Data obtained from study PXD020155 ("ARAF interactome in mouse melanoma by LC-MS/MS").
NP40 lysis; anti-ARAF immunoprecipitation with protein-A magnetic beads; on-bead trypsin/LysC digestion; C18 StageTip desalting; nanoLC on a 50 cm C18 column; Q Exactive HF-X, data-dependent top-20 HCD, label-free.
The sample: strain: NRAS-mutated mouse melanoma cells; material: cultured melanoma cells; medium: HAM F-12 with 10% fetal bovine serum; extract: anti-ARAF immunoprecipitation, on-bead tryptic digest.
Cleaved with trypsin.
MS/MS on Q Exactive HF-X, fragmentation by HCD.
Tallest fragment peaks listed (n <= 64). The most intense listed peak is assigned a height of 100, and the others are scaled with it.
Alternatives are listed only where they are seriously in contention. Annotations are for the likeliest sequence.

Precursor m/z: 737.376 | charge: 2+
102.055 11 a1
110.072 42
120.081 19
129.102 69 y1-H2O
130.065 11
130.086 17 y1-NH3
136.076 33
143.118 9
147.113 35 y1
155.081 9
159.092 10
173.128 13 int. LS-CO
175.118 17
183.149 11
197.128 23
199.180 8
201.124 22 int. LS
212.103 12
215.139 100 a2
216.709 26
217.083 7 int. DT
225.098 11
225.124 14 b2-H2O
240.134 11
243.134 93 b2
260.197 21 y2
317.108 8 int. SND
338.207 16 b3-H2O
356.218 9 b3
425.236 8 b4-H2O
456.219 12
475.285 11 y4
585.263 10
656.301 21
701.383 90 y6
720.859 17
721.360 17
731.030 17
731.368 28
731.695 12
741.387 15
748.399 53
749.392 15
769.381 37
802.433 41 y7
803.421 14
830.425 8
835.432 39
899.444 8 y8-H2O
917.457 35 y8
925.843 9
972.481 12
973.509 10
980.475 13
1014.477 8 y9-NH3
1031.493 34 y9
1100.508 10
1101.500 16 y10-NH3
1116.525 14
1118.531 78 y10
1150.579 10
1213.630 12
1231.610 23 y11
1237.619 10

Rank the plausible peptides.
ELLSNDTPENTLK
P(correct): 99%
Close rivals: none

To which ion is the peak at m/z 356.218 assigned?
That peak, m/z 356.218, is b3: the first 3 residues (ELL), charge 1+.

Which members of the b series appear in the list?
b2 and b3.

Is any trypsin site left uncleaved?
No, none.